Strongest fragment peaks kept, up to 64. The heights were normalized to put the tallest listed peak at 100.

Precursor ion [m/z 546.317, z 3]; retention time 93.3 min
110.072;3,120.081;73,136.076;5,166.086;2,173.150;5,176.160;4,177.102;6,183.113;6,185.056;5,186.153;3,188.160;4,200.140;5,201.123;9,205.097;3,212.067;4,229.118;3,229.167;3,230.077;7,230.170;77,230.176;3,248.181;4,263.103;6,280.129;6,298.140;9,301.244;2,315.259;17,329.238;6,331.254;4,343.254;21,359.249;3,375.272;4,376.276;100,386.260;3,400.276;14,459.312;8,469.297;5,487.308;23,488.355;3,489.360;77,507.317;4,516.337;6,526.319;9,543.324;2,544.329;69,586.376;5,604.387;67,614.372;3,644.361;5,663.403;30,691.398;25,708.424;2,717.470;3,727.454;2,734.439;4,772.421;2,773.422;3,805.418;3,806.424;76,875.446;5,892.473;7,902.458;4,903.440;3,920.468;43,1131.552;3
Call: [TMT6plex]-IGSGFDNIDIK[TMT6plex] [near certain]
Calculated mass: 1635.9238 Da
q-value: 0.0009
From protein: C-terminal-binding protein 1 (CTBP1, Q13363)
Species: Homo sapiens
Observed mass: 1635.929 Da
Residues the ladder does not order: none
Annotated peaks: y1 (376.276); y2 (489.360); whole tag (230.170); b6 (806.424); F immonium (120.081); b4 (544.329); y3 (604.387); b7 (920.468); a5 (663.403); b5 (691.398); b3 (487.308); b1 (343.254); a1 (315.259); b2 (400.276); b4-18 (526.319); internal-ID-28 (201.123); a3 (459.312); a7 (892.473); internal-DN (230.077); a4 (516.337); internal-FD (263.103); internal-GF-28 (177.102); y3-18 (586.376); b3-18 (469.297); b7-18 (902.458); y1-17 (359.249); b9-17 (1131.552); b7-17 (903.440); y4 (717.470); internal-GF (205.097); internal-ID (229.118)

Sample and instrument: Material from Homo sapiens was analysed. Human cells were infected with SARS-CoV-2 and their proteome and translatome were profiled at 2, 6, 10 and 24 hours after infection. Samples were multiplexed with TMT labelling, with a bridge channel of control sample, and the pooled multiplex was fractionated by high-pH reversed-phase chromatography. Experimental condition: run type: fraction series; material: cells; fraction: 5. Digest: trypsin. Instrument and fragmentation method: Q Exactive HF, HCD.